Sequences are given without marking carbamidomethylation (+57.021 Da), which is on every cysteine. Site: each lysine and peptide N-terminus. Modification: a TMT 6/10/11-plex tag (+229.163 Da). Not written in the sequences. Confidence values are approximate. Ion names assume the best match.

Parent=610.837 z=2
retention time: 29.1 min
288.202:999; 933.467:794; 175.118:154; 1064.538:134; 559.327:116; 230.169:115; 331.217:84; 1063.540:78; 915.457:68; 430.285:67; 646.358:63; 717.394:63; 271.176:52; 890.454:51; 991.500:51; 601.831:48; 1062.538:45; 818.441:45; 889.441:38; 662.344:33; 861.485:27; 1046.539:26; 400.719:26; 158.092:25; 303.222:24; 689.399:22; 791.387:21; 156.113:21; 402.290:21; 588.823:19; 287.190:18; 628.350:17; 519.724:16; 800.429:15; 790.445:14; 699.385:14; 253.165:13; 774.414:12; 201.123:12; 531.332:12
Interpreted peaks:
ion	m/z
y1	175.118
y2	288.202
y6	662.344
y7	791.387
y8	890.454
b1	331.217
b2	430.285
b3	559.327
b4	646.358
b5	717.394
b6	818.441
b7	933.467
y1-NH3	158.092
y2-NH3	271.176
b4-H2O	628.350
b5-H2O	699.385
b6-H2O	800.429
b7-H2O	915.457
a1	303.222
a2	402.290
a3	531.332
a5	689.399
a6	790.445
precursor-H2O^2	601.831
tag ion	230.169
Likeliest peptide: TVESATDIR
P(correct): 99%
Mods: only the fixed ones; Chemical formula: C48[13C]4H90N13[15N]O19; Theoretical neutral mass: 1219.6611 Da; Share of listed intensity explained: 85%; Cleavages seen: 8 of 8; Source protein: Lysosome-associated membrane glycoprotein 1 (LAMP1, A0ABI8A9Y9); Protein's organism: Felis catus; Order taken from the database: none

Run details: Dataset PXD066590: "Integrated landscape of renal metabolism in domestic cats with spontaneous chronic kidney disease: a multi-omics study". The origin of the sample is Felis catus. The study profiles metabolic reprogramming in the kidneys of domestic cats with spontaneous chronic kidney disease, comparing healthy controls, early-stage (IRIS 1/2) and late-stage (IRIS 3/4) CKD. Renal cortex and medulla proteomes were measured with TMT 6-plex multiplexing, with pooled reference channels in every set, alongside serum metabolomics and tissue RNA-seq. Experimental condition: material: kidney cortex. Proteolysis was carried out with trypsin. Instrument for these spectra: Orbitrap Fusion Lumos.